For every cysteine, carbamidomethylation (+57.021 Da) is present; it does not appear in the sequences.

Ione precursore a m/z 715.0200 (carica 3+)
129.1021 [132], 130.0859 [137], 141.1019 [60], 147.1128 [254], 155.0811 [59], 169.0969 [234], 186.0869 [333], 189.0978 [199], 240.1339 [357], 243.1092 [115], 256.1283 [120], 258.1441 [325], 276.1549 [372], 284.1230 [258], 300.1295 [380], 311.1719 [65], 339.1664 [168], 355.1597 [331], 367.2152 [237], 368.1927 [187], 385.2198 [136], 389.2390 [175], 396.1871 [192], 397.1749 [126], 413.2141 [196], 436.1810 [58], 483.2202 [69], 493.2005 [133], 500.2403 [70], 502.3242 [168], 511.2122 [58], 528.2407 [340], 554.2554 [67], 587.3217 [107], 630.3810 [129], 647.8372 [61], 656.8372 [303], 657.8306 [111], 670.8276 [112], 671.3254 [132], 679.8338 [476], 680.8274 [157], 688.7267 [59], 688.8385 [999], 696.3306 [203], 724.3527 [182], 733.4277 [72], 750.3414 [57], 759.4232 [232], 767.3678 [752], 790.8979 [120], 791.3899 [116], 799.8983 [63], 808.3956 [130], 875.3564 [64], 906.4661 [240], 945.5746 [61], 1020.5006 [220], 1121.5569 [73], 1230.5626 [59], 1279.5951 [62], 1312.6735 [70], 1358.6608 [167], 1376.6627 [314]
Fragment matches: 129.1021 -> y1-H2O, 130.0859 -> y1-NH3, 141.1019 -> int. PA-CO, 147.1128 -> y1, 155.0811 -> int. PG, 169.0969 -> int. PA, 186.0869 -> int. GQ, 240.1339 -> int. PAA, 243.1092 -> int. GGQ, 256.1283 -> int. PGT, 258.1441 -> y2-H2O, 276.1549 -> y2, 284.1230 -> int. DPA, 300.1295 -> b4, 355.1597 -> int. DPAA, 385.2198 -> a5, 389.2390 -> y3, 396.1871 -> b5-NH3, 413.2141 -> b5, 502.3242 -> y4, 511.2122 -> b6-NH3, 528.2407 -> b6, 630.3810 -> y5, 656.8372 -> y12-CH4SO++, 679.8338 -> y12-H2O++, 688.8385 -> y12++, 696.3306 -> b8, 724.3527 -> y13++, 750.3414 -> b9-NH3, 759.4232 -> y6, 767.3678 -> b9, 808.3956 -> y15++, 906.4661 -> y7, 1020.5006 -> y8, 1121.5569 -> y9, 1312.6735 -> y12-CH4SO, 1358.6608 -> y12-H2O, 1376.6627 -> y12
Ranking: {"GGGQLDPAAPGTTNM(ox)EQLLEK": "90%"}
Monoisotopic mass: 2142.0263 Da
Share of listed intensity explained: 77%
Order not fixed by the main ion series: G1-Q4, P7-A8, P10-T12

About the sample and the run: The sample is from Homo sapiens. Ion dissociation was performed by HCD.